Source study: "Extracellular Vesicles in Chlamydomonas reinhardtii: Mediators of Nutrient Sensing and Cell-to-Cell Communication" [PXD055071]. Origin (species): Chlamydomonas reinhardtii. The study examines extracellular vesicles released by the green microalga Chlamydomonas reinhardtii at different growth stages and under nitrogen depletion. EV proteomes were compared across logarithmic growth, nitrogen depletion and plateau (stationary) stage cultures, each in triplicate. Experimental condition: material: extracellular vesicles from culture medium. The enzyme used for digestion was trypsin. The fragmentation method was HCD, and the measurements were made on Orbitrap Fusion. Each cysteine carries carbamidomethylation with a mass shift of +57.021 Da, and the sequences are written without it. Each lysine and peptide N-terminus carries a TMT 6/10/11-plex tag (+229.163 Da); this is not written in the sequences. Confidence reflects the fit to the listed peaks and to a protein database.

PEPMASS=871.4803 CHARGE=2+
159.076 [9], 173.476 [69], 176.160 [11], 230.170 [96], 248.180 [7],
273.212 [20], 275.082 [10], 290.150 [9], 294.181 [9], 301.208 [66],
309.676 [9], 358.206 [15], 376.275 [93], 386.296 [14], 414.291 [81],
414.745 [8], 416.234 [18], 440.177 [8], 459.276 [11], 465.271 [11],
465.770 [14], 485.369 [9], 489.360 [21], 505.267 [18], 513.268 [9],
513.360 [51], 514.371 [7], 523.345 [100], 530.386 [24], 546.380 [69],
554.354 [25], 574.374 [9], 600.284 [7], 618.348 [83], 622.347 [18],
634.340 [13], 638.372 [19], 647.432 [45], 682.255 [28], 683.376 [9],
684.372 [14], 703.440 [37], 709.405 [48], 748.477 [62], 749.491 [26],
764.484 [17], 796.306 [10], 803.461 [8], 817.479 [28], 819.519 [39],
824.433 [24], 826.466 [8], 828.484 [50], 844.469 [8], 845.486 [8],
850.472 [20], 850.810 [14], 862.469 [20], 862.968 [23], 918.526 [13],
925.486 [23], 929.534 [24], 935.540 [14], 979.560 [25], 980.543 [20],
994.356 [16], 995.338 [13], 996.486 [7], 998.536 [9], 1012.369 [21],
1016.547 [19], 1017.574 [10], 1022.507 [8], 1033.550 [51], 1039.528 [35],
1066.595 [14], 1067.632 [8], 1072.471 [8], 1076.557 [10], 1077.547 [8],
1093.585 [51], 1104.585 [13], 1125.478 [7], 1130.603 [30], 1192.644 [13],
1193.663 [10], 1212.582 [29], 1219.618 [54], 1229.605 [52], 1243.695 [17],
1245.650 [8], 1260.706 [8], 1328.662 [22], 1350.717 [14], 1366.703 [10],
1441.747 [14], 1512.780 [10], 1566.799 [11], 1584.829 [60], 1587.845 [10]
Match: ALVW[Trp->Kynurenin]NTDADFK
Estimated confidence: probable, 90%
Other contenders: none close
Modifications: oxidation to kynurenine on W4; Molecular formula: C74[13C]8H126N16[15N]2O23; Monoisotopic mass: 1740.9452 Da; Precursor mass error: +0.5 ppm; Protein: Flagellar associated protein (CHLRE_12g544450v5, A0A2K3D6N5); Position in protein: 587-597; Stretches of unproven order: none
Fragment matches: 523.345 y2; 230.170 cleaved tag; 376.275 y1; 414.291 b2; 301.208 b1; 1219.618 b9; 1229.605 y8; 1033.550 b7; 513.360 b3; 709.405 y4; 703.440 b4; 1039.528 y7; 1212.582 y8-NH3; 817.479 b5; 824.433 y5; 925.486 y6; 862.968 precursor-NH3++; 1328.662 y9; 273.212 a1; 862.469 precursor-H2O++; 638.372 y3; 386.296 a2; 1441.747 y10; 1104.585 b8; 918.526 b6; 1366.703 b10; 485.369 a3; 1022.507 y7-NH3